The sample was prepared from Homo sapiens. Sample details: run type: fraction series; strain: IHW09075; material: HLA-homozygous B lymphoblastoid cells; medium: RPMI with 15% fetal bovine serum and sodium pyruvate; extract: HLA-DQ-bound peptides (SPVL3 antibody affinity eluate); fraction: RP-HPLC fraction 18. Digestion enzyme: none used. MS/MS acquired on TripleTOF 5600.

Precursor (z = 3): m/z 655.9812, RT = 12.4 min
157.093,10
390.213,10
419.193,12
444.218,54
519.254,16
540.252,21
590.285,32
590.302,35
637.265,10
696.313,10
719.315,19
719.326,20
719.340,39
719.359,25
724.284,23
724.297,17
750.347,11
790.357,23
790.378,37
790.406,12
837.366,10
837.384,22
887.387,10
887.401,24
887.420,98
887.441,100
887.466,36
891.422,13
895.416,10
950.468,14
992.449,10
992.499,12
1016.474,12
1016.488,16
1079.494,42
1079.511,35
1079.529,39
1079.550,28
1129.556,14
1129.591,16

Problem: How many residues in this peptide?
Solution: The peptide is 18 residues long.

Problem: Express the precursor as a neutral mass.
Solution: 1964.922 Da; that is (m/z − 1.00728) times 3.

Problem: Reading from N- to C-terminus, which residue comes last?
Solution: Q, glutamine.

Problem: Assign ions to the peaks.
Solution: 887.420: y_8; 444.218: y_8^2; 1079.494: b_10; 790.378: y_7; 590.285: y_5; 724.284: b_7; 540.252: b_10^2; 719.326: y_6; 519.254: y_4; 950.468: b_9; 1129.556: y_10; 891.422: y_16^2; 419.193: b_8^2; 1016.474: y_9; 157.093: a_2; 637.265: PGESEH internal; 837.366: b_8; 390.213: y_3

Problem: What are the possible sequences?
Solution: SPGESEHLLEPAEAERSQ
Assignment confidence: 99%

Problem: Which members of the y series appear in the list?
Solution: y3, y4, y5, y6, y7, y8, y9, y10 and y16.

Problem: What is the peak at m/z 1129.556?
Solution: m/z 1129.556 is due to y_10, that is, the last 10 residues (LEPAEAERSQ), charge 1+.

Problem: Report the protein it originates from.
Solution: Tumor necrosis factor receptor superfamily member 10B (TNFRSF10B, O14763), residues 304 to 321.

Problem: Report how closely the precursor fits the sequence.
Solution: Referenced to the computed m/z of 655.9765, the error is +7.2 ppm.